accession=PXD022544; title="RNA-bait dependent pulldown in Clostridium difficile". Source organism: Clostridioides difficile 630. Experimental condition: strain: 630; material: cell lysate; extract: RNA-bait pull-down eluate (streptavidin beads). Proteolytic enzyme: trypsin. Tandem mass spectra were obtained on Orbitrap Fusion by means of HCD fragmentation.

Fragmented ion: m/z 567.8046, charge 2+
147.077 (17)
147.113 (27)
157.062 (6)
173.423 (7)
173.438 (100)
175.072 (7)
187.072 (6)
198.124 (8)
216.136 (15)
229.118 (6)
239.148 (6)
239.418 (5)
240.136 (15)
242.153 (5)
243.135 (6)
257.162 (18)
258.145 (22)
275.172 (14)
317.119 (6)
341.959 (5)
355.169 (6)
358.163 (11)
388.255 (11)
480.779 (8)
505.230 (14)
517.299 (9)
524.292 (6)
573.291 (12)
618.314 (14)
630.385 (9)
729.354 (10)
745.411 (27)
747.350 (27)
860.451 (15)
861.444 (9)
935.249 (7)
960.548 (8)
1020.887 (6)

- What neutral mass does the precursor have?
  (m/z − 1.00728) × 2 = 1133.595 Da.

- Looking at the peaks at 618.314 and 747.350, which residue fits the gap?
  The spacing of 129.036 matches glutamate (E), whose residue mass is 129.043.

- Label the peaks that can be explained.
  {"147.113": "y1", "747.350": "b7", "745.411": "y6", "258.145": "y2-17", "257.162": "y2-18", "147.077": "a2", "860.451": "b8", "216.136": "internal SK", "505.230": "b5", "618.314": "b6", "275.172": "y2", "388.255": "y3", "358.163": "internal DIE", "729.354": "b7-18", "630.385": "y5", "517.299": "y4", "960.548": "y8", "480.779": "y8(2+)", "198.124": "internal SK-18", "175.072": "b2", "157.062": "b2-18", "524.292": "y9(2+)", "243.135": "internal IE", "229.118": "internal DI", "242.153": "internal IQ"}

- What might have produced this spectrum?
  SSSKDIEIQK
Chance of being right: 99%
Also possible: none

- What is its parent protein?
  ATP-dependent Clp protease ATP-binding subunit ClpX (clpX, Q180E8), residues 100 to 109.

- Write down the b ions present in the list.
  b2, b5, b6, b7 and b8.

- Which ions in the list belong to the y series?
  y1, y2, y3, y4, y5, y6, y8 and y9.